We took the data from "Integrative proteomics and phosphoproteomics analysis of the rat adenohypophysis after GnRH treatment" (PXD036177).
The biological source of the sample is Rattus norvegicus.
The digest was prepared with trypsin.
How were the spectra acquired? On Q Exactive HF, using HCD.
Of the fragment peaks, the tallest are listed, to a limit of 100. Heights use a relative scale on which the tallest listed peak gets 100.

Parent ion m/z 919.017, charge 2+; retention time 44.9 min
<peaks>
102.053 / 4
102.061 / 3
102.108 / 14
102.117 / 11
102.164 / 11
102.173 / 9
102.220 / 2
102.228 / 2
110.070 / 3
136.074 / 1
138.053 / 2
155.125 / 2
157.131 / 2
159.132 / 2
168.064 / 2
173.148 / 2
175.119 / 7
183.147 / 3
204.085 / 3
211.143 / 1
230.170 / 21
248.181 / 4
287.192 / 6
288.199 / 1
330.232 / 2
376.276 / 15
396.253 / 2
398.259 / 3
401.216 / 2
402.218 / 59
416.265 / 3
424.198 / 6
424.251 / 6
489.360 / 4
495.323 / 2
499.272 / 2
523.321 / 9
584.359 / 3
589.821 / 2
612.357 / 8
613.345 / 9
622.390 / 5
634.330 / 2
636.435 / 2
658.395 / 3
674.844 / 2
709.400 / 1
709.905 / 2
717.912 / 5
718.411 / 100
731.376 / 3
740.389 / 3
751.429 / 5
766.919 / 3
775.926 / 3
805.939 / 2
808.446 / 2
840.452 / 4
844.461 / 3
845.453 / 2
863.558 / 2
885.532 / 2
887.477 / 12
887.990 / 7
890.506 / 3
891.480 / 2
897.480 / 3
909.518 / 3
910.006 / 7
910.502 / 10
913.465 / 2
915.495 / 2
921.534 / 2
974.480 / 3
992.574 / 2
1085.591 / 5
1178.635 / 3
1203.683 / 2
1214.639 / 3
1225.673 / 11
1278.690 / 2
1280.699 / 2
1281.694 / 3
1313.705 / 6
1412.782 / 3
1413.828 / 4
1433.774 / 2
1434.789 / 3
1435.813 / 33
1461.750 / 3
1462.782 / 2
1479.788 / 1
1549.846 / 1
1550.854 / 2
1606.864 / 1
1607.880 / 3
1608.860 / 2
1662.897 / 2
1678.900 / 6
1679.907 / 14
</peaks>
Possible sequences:
1. [TMT6plex]-GDPIPNEQVFIK[TMT6plex] with a sodium ion in place of a proton (+21.982 Da); the site is not settled (confidence 0.90)
Assigned peaks: 211.143 internal-PI, 230.170 intact tag, 287.192 b1, 376.276 y1, 402.218 b2, 489.360 y2, 499.272 b3, 584.359 a4, 612.357 b4, 613.345 y8^2+, 636.435 y3, 709.905 y10-NH3^2+, 718.411 y10^2+, 766.919 y11-H2O^2+, 775.926 y11^2+, 863.558 y5, 910.006 parent-H2O^2+, 910.502 parent-NH3^2+, 974.480 b7, 1225.673 y8, 1435.813 y10, 1461.750 b11, 1550.854 y11